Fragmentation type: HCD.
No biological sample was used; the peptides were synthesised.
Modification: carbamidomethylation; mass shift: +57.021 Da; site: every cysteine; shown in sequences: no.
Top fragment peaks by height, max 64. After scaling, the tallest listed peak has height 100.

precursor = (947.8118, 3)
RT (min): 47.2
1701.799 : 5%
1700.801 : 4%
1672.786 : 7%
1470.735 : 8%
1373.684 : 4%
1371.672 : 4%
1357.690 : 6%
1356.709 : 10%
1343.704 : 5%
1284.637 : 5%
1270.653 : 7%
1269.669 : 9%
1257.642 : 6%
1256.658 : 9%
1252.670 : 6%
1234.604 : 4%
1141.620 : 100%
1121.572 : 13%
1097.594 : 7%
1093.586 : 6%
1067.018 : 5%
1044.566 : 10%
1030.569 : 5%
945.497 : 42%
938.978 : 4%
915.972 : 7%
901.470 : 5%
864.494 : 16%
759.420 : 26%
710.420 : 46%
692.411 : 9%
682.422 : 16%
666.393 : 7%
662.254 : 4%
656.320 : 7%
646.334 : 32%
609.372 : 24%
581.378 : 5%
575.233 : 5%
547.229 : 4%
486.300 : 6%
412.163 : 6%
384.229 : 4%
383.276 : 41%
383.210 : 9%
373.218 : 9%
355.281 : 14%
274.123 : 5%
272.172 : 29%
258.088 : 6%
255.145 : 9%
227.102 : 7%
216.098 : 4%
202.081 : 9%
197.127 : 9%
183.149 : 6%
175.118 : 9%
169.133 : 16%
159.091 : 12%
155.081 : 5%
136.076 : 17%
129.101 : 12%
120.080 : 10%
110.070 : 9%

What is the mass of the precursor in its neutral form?
Applying (m/z − 1.00728) × 3 yields 2840.414 Da.

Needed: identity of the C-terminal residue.
Arginine, R.

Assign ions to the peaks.
136.076 → Imm-Y
155.081 → int(PG)
159.091 → Imm-W
169.133 → int(PV-CO)
175.118 → y1
197.127 → int(PV)
202.081 → int(SN)
216.098 → int(SQ)
227.102 → int(PE)
255.145 → y2-NH3
258.088 → int(PC)
272.172 → y2
274.123 → int(LC)
355.281 → a3
373.218 → y3
383.210 → int(PVW)
383.276 → b3
412.163 → int(PGPC)
486.300 → y4
581.378 → a5
609.372 → b5
646.334 → y5
656.320 → int(PVWLC)
682.422 → a6
692.411 → b6-H2O
710.420 → b6
759.420 → y6
864.494 → b8
945.497 → y7
1044.566 → y8
1093.586 → a10
1121.572 → b10
1141.620 → y9
1269.669 → y10
1284.637 → b11
1356.709 → y11
1371.672 → b12
1470.735 → y12
1700.801 → b15
1701.799 → b15+i

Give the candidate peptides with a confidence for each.
RLLPETPGPCYSNSQPVWLCLTPR
Certainty: confident
Could also be: none in contention

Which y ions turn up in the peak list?
y1, y2, y3, y4, y5, y6, y7, y8, y9, y10, y11 and y12.

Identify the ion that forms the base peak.
The m/z 1141.620 peak is y9, meaning the last 9 residues (PVWLCLTPR), charge 1+.

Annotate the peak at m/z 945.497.
m/z 945.497 corresponds to y7, i.e. the last 7 residues (WLCLTPR), charge 1+.